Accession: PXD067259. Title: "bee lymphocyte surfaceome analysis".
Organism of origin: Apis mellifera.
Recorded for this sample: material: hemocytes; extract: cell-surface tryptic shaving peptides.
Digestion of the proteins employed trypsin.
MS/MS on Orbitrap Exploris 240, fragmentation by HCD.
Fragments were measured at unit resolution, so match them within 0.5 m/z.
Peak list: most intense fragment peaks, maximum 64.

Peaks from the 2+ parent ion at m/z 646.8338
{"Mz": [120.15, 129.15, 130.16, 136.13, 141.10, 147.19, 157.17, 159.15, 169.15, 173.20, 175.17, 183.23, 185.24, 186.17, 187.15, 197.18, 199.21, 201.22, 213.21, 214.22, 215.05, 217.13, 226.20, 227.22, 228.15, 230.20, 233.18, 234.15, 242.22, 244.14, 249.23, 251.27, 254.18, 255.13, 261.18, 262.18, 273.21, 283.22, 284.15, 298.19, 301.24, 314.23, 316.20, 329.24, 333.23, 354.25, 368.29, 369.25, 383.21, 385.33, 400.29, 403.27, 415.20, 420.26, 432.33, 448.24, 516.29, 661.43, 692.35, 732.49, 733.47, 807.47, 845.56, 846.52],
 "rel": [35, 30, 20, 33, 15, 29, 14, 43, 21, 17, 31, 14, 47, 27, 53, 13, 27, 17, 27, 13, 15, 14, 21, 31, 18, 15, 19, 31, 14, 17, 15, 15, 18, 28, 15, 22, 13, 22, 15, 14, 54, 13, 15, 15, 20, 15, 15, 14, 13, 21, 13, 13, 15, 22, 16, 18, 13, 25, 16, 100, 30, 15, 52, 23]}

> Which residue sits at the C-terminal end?
It is arginine (R).

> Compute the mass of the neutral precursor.
Computed: 1291.653 Da. Method: (m/z − 1.00728) × 2.

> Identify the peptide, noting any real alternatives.
DANFIATQVTGR [99%]

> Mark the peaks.
y1 (175.17) | y3 (333.23) | y4 (432.33) | y6 (661.43) | y7 (732.49) | y8 (845.56) | b2 (187.15) | b3 (301.24) | b4 (448.24) | y1-H2O (157.17) | y3-NH3 (316.20) | b2-H2O (169.15) | b3-H2O (283.22) | a2 (159.15) | a3 (273.21) | a4 (420.26) | imm(F) (120.15) | y8 iso1 (846.52)

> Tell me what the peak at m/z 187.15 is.
That peak, m/z 187.15, is b2: the first 2 residues (DA), charge 1+.

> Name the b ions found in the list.
b2, b3 and b4.